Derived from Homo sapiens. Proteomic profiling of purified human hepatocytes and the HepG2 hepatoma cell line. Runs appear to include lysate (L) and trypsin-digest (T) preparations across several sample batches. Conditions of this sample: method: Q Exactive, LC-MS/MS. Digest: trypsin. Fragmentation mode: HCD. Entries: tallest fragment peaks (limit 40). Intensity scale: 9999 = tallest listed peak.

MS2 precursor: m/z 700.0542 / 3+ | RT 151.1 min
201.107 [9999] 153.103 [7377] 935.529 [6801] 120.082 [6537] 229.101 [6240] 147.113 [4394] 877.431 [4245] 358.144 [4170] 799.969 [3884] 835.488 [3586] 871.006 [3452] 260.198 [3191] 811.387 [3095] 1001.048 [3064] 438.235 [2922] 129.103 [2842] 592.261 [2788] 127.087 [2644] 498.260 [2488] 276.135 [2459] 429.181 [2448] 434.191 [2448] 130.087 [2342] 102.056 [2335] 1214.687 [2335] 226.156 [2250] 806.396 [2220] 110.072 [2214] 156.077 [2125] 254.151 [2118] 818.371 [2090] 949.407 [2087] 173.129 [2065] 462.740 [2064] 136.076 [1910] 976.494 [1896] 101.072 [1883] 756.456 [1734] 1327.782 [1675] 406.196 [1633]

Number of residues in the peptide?
It has 20 residues.

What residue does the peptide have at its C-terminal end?
Lysine, K.

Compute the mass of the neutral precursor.
Mass (neutral) 2097.141 Da, computed as (m/z − 1.00728) × 3.

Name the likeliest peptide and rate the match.
1) PMEAASAILSQADARQVVLK 0.99

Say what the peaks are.
147.11 = y1, 260.20 = y2, 1214.69 = y11, 1327.78 = y12, 756.46 = y14 2+, 799.97 = y15 2+, 835.49 = y16 2+, 871.01 = y17 2+, 935.53 = y18 2+, 1001.05 = y19 2+, 229.10 = b2, 358.14 = b3, 429.18 = b4, 129.10 = y1-H2O, 130.09 = y1-NH3, 201.11 = a2, 101.07 = imm Q, 102.06 = imm E

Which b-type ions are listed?
b2, b3 and b4.